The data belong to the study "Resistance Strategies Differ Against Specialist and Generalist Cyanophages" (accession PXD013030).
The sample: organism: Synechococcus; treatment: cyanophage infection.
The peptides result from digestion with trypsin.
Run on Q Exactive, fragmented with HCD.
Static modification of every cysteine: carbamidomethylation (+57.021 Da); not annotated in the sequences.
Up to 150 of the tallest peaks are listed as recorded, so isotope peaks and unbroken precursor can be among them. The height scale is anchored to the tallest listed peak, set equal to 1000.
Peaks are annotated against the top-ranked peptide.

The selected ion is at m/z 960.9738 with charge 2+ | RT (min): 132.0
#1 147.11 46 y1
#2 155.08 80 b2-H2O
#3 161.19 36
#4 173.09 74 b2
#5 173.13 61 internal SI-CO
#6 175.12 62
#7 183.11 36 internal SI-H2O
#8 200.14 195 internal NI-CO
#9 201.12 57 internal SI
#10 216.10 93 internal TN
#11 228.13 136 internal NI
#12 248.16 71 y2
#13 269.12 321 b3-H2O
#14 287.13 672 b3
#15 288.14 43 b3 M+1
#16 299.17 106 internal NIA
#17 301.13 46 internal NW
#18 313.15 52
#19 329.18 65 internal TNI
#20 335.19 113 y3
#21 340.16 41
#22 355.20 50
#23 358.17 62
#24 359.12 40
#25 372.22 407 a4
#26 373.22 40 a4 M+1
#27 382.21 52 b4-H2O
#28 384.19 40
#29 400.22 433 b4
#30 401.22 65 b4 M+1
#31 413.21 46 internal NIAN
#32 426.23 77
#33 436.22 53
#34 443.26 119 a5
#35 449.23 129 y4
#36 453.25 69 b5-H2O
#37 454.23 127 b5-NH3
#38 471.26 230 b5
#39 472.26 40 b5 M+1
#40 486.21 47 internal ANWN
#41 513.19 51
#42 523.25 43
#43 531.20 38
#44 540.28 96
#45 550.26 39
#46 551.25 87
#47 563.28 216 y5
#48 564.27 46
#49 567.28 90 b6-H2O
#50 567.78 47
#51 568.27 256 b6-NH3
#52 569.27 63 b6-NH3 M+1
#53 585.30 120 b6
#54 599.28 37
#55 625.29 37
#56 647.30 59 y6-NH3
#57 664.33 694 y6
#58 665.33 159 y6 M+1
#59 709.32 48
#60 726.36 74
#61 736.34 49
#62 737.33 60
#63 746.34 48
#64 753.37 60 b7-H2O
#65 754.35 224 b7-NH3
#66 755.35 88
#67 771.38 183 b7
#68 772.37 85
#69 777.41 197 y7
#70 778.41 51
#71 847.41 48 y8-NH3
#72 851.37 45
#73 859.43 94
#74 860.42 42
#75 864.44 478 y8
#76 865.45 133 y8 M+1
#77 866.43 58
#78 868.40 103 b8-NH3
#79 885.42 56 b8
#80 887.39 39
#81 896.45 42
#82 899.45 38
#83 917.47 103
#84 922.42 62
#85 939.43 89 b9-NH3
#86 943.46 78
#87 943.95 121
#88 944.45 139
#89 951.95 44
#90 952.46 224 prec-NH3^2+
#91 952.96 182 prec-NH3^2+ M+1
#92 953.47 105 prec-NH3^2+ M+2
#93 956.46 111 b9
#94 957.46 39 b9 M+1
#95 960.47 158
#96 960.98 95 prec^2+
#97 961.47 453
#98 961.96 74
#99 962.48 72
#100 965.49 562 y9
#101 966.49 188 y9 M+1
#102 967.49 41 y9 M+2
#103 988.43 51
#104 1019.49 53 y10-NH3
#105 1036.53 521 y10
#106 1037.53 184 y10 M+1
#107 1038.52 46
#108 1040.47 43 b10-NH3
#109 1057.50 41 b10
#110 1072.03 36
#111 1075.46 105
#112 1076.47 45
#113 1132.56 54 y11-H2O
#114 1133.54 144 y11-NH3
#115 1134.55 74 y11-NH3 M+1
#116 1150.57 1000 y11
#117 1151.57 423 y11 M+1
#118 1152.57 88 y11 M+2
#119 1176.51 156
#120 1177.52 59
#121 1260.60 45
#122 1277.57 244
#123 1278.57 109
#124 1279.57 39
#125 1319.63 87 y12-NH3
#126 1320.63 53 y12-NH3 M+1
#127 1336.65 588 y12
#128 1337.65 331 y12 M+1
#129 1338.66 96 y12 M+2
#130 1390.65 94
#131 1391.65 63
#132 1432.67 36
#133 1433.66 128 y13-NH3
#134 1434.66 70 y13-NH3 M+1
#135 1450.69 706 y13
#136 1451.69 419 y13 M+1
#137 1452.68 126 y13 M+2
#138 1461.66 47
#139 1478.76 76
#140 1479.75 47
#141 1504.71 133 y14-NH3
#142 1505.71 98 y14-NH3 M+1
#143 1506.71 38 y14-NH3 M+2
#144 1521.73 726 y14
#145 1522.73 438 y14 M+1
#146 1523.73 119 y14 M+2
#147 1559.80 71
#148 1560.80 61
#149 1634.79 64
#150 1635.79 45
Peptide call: ATNIANWNATSITNNSTK, probability 0.99
Modified residues: none | Formula: C80H129N25O30 | Error: -0.3 ppm | Intensity explained: 77% | Bond coverage: 16 of 17 | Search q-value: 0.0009 | Observed mass: 1919.933 Da | Cleavage: one end was not made by the enzyme